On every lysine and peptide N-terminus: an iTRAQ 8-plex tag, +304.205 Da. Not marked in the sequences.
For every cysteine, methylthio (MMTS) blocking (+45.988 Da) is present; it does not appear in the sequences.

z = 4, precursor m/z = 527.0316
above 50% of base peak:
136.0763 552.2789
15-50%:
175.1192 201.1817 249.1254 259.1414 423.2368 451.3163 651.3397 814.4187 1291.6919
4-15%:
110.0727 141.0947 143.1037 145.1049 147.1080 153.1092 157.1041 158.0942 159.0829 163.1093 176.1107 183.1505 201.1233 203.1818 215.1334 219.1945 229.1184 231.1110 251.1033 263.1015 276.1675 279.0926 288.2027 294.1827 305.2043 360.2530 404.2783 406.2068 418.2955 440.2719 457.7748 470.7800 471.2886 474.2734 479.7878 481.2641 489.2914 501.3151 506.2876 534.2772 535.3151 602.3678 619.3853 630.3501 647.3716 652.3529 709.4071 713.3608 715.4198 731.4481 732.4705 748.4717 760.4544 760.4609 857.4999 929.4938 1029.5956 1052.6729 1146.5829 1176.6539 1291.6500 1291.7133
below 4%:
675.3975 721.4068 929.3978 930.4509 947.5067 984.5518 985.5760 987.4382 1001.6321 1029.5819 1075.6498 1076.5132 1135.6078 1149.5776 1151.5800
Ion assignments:
y1 +R: 175.1192
y2 +T: 276.1675
y3 +F: 423.2368
y4 +E: 552.2789
y5 +V: 651.3397
y6 +Y: 814.4187
y8 +FD: 1076.5132
b3 +GRE: 647.3716
b4 +L: 760.4609
b5 +P: 857.4999
b6(2+) +T: 479.7878
b7 +A: 1029.5956
b8 +F: 1176.6539
b9 +D: 1291.6919
y1-NH3: 158.0942
y2-NH3: 259.1414
y3-NH3: 406.2068
y4-H2O: 534.2772
b2-NH3: 501.3151
b3-NH3: 630.3501
b6-H2O(2+): 470.7800
a3: 619.3853
a4: 732.4705
int. VE-CO: 201.1233
int. VE: 229.1184
int. FT-H2O: 231.1110
int. FT: 249.1254
int. FD: 263.1015
imm Y: 136.0763
What it could be:
- GRELPTAFDYVEFTR (99%)
Modified residues: only the fixed ones
Precursor error: +3.6 ppm
Bonds covered: 12 of 14
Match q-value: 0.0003
Source protein: Spectrin alpha chain, non-erythrocytic 1 (SPTAN1, Q13813)
Species: Homo sapiens
Measured neutral mass: 2104.097 Da

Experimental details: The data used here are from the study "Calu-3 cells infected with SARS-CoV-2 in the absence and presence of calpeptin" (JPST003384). The origin of the sample is Homo sapiens. Sample details: strain: Calu-3; material: cells. Cleavage enzyme: trypsin. Instrument: TripleTOF 5600.